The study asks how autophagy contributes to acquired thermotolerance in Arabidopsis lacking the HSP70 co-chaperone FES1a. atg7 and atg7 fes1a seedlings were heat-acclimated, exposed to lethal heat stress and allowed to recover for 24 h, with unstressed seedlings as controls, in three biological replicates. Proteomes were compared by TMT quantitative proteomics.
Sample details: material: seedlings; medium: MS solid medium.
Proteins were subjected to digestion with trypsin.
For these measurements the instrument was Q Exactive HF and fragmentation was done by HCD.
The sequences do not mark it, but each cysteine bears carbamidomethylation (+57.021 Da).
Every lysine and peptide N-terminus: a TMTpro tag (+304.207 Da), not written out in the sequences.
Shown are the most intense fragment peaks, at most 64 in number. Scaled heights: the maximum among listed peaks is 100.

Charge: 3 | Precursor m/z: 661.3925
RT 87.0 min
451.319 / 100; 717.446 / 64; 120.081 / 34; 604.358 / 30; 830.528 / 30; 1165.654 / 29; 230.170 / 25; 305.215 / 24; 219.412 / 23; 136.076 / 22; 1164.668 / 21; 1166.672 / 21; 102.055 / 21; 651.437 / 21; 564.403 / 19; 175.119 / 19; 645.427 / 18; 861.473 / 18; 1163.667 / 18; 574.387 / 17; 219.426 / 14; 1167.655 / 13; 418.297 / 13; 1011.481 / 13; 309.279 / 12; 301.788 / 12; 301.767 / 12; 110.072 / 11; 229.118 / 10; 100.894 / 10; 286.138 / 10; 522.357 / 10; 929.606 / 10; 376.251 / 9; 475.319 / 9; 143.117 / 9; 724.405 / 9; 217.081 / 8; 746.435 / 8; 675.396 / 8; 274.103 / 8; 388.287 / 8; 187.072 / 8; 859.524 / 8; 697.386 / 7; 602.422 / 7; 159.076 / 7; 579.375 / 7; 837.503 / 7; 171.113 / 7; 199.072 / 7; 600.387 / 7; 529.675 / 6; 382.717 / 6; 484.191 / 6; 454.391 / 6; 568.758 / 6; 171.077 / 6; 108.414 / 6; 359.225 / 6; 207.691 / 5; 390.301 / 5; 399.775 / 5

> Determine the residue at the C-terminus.
Lysine [K].

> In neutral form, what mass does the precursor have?
M = (m/z − 1.00728) × 3 = 1981.156 Da.

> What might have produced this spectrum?
GLELLVSEGESIK
Match confidence: 0.98

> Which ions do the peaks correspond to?
451.319 y1 +K; 564.403 y2 +I; 651.437 y3 +S; 837.503 y5 +GE; 475.319 b2 +GL; 604.358 b3 +E; 717.446 b4 +L; 830.528 b5 +L; 929.606 b6 +V; 274.103 internal SEG; 102.055 Imm-E; 305.215 intact tag